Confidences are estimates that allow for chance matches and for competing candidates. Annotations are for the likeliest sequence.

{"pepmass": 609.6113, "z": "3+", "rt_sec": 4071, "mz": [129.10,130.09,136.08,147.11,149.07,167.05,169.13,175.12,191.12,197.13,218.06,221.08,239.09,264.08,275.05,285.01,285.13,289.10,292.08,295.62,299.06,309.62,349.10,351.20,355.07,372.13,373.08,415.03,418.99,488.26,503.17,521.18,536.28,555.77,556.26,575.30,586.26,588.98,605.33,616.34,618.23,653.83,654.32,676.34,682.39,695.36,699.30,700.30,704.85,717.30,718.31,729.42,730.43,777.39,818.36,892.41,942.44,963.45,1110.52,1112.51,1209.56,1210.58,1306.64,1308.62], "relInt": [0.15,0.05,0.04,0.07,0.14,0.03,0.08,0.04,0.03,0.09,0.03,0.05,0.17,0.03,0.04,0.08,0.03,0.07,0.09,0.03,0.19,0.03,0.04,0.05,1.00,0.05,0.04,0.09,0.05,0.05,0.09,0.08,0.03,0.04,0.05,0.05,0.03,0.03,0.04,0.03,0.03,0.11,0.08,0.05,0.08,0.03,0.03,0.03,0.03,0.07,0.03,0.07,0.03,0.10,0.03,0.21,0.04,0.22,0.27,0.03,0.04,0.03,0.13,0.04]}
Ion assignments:
147.11,y(1) +K
351.20,y(3) +GF
488.26,y(4) +H
575.30,y(5) +S
676.34,y(6) +T
777.39,y(7) +T
892.41,y(8) +D
963.45,y(9) +A
1110.52,y(10) +F
555.77,y(10)^2
1306.64,y(12) +PV
653.83,y(12)^2
292.08,b(2) +MC(+57.02)
349.10,b(3) +G
521.18,b(5) +AT
618.23,b(6) +P
717.30,b(7) +V
129.10,y(1)-H2O
130.09,y(1)-NH3
503.17,b(5)-H2O
699.30,b(7)-H2O
264.08,a(2)
289.10,int. C(+57.02)GA
556.26,y(10)^2 iso1
Best match: MC(+57.02)GATPVFADTTSHGFK
Confidence in the match: confident, 99%
PTMs: carbamidomethylation on C2; Elemental formula: C79H119N21O25S2; Calculated mass: 1825.8127 Da; Error: -0.4 ppm; Share of listed intensity explained: 41%; Protein match: Aminotransferase (BATR1942_04765, A0ABM5LVV6); Protein positions: 132-148; Protein's organism: Bacillus atrophaeus; Precursor neutral mass: 1825.812 Da

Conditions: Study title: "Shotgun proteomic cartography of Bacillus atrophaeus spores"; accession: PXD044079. The analysed material came from Bacillus atrophaeus ATCC 9372. The sample: strain: ATCC 9372; material: spores; extract: SDS-PAGE single band, trypsin digest. Cleaved with trypsin. For these measurements the instrument was Q Exactive HF.